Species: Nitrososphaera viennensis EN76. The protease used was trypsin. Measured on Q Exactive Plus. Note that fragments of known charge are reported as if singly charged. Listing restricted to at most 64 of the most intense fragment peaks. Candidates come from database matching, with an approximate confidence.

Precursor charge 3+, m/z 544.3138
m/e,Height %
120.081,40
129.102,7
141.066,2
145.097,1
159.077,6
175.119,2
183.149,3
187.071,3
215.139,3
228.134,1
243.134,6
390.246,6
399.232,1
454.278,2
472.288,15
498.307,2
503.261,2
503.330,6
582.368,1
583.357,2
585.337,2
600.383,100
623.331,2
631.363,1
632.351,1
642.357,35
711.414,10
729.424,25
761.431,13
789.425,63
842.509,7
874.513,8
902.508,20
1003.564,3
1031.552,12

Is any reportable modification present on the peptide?
None.

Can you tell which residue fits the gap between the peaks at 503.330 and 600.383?
A gap of 97.053 fits proline (P), residue mass 97.053.

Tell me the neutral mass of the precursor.
1629.920 Da; that is (m/z − 1.00728) times 3.

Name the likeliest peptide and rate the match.
REIVSGFLEPLSRK
Estimated confidence: 0.99

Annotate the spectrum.
120.08 immonium F, 129.10 y1-H2O, 215.14 internal EI-CO, 243.13 internal EI, 390.25 y3, 399.23 b3, 454.28 internal PLSR, 498.31 b4, 503.33 y4, 582.37 y5-H2O, 583.36 y5-NH3, 585.34 b5, 600.38 y5, 642.36 b6, 711.41 y6-H2O, 729.42 y6, 761.43 a7, 789.43 b7, 842.51 y7, 874.51 a8, 902.51 b8, 1003.56 a9, 1031.55 b9

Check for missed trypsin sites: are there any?
Missed sites: 2, after R1 and R13.

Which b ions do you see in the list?
b3, b4, b5, b6, b7, b8 and b9.

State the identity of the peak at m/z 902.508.
m/z 902.508 corresponds to b8, i.e. the first 8 residues (REIVSGFL), charge 1+.

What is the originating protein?
Putative FeS cluster assembly protein sufD (sufD, A0A060HQN8), residues 405 to 418.